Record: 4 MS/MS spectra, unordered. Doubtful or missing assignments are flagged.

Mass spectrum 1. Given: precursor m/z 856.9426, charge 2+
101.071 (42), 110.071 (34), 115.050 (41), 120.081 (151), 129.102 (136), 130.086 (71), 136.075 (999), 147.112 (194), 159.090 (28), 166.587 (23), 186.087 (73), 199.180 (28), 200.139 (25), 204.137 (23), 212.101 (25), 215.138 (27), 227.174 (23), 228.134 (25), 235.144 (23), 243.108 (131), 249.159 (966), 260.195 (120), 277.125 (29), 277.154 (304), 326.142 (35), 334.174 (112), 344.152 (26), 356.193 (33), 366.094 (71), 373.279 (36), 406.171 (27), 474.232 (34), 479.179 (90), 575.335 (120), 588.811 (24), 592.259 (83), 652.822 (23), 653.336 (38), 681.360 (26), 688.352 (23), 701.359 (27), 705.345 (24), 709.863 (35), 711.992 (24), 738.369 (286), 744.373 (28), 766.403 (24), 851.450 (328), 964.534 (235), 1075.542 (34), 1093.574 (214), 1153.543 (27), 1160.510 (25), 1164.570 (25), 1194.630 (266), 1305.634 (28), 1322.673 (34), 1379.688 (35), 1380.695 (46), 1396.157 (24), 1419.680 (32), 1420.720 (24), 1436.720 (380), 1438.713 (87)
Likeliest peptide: YLGGQTELIM(+31.99)SDILK
How sure: high
Elemental formula: C75H125N17O26S
Calculated mass: 1711.8702 Da
Species: Dictyostelium discoideum
Observed mass: 1711.871 Da
Labelled peaks: immonium Q = 101.071 | internal GG = 115.050 | y1-H2O+ = 129.102 | y1-NH3+ = 130.086 | immonium Y = 136.075 | y1+ = 147.112 | internal GQ = 186.087 | internal LI-CO = 199.180 | internal LI = 227.174 | internal LGG = 228.134 | internal GGQ = 243.108 | a2+ = 249.159 | y2+ = 260.195 | b2+ = 277.154 | b3+ = 334.174 | internal GGQT = 344.152 | internal LGGQ = 356.193 | internal M(+31.99)SD = 366.094 | y3+ = 373.279 | internal IM(+31.99)SD = 479.179 | y5+ = 575.335 | y10-H2O++ = 588.811 | y11-NH3++ = 653.336 | y13-H2O++ = 709.863 | y6+ = 738.369 | y14-H2O++ = 766.403 | y7+ = 851.450 | y8+ = 964.534 | y9+ = 1093.574 | y10+ = 1194.630 | y11+ = 1322.673 | y12+ = 1379.688 | y12+ M+1 = 1380.695 | y13+ = 1436.720

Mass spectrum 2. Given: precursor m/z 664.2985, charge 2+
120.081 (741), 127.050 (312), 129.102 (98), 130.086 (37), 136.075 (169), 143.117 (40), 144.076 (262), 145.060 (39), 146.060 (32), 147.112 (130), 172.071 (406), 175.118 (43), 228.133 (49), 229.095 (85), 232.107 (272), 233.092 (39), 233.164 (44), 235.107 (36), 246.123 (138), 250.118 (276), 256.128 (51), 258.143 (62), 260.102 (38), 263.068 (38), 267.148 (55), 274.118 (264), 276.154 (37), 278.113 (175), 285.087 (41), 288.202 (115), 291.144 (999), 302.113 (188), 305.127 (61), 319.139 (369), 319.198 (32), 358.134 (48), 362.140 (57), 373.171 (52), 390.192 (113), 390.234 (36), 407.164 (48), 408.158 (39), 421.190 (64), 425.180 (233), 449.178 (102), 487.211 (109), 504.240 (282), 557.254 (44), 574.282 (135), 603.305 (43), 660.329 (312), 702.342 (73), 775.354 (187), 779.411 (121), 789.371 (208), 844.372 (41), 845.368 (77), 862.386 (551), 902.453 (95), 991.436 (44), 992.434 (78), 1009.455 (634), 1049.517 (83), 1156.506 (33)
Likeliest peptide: (+57.02)-NFFSDGVNNEK
How sure: moderate
Observed mass: 1326.582 Da
Labelled peaks: immonium F = 120.081 | y1-H2O+ = 129.102 | y1-NH3+ = 130.086 | a1+ = 144.076 | y1+ = 147.112 | b1+ = 172.071 | internal FS = 235.107 | y2-H2O+ = 258.143 | y2+ = 276.154 | a2+ = 291.144 | b2-NH3+ = 302.113 | b2+ = 319.139 | internal NNE = 358.134 | y3-NH3+ = 373.171 | b3-NH3+ = 449.178 | y4-NH3+ = 487.211 | y4+ = 504.240 | y5+ = 603.305 | y6+ = 660.329 | y7+ = 775.354 | y8-H2O+ = 844.372 | y8-NH3+ = 845.368 | y8+ = 862.386 | y9-H2O+ = 991.436 | y9-NH3+ = 992.434 | y9+ = 1009.455

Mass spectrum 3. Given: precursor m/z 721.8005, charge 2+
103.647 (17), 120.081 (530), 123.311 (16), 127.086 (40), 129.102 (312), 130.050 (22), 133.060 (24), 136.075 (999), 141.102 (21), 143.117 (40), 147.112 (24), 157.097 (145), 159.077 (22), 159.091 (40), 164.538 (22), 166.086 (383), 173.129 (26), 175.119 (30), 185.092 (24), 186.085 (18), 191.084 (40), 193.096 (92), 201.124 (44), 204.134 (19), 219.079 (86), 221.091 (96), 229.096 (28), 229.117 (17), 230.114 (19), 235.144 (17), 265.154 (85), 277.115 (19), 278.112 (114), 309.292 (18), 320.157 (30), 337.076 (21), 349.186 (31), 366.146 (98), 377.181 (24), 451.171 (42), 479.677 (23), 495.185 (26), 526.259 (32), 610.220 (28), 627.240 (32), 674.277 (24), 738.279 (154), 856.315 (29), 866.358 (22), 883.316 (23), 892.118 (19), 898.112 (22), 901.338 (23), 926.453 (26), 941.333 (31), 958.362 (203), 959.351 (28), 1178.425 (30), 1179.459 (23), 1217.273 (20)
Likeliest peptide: M(+15.99)AFEDQYGYGVF
How sure: very high
Elemental formula: C67H87N13O21S
Calculated mass: 1441.5860 Da
Species: Dictyostelium discoideum
Observed mass: 1441.586 Da
Labelled peaks: immonium F = 120.081 | internal GV-CO = 129.102 | immonium Y = 136.075 | internal GV = 157.097 | y1+ = 166.086 | a2+ = 191.084 | internal YG-CO = 193.096 | b2+ = 219.079 | internal YG = 221.091 | y2+ = 265.154 | internal GYG = 278.112 | internal YGV = 320.157 | b3+ = 366.146 | internal GYGV = 377.181 | b4+ = 495.185 | b5+ = 610.220 | b6-CH4SO+ = 674.277 | b6+ = 738.279 | b7-H2O+ = 883.316 | b7+ = 901.338 | b8-NH3+ = 941.333 | b8+ = 958.362 | b10+ = 1178.425

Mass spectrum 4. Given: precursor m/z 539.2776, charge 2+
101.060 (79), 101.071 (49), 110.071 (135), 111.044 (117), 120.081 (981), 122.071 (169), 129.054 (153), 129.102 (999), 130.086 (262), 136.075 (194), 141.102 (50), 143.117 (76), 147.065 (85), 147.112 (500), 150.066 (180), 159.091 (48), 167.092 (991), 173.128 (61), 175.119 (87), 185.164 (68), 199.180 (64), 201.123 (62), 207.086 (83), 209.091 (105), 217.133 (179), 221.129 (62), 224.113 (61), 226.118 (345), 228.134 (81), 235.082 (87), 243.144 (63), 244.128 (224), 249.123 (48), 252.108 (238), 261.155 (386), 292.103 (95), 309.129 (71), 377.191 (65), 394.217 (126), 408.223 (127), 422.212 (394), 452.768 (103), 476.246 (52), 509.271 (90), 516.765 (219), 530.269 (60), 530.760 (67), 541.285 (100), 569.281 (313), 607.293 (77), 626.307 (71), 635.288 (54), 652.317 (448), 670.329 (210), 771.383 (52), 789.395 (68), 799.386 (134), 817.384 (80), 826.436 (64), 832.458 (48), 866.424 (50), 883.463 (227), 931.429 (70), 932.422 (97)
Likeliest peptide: H(+57.02)GGLFTFNK
How sure: low
Also possible: (+57.02)-HGGLFTFNK [very low]
These differ only in where the modification sits.
Species: Dictyostelium discoideum
Observed mass: 1076.541 Da
Labelled peaks (top candidate): immonium H = 110.071 | immonium F = 120.081 | y1-H2O+ = 129.102 | y1-NH3+ = 130.086 | y1+ = 147.112 | a1+ = 167.092 | internal FT-CO = 221.129 | a2+ = 224.113 | internal GGL = 228.134 | y2-H2O+ = 243.144 | y2-NH3+ = 244.128 | internal FT = 249.123 | b2+ = 252.108 | y2+ = 261.155 | b3+ = 309.129 | a4+ = 394.217 | y3+ = 408.223 | b4+ = 422.212 | y4+ = 509.271 | parent-H2O++ = 530.269 | parent-NH3++ = 530.760 | a5+ = 541.285 | b5+ = 569.281 | b6-H2O+ = 652.317 | b6+ = 670.329 | b7-H2O+ = 799.386 | y7+ = 826.436 | y8+ = 883.463

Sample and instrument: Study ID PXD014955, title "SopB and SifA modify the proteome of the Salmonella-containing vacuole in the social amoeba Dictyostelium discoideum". Species in the dataset: Dictyostelium discoideum and Salmonella enterica subsp. enterica serovar Typhimurium str. 14028S. The study asks how the Salmonella Typhimurium effectors SopB and SifA remodel the Salmonella-containing vacuole in the amoeba Dictyostelium discoideum. Fractions enriched in the vacuoles were isolated from amoebae infected with wild-type, sopB or sifA bacteria and analysed by gel-fractionated shotgun proteomics. Digestion was done with trypsin. The instrument in this experiment was Q Exactive; ions were fragmented by HCD.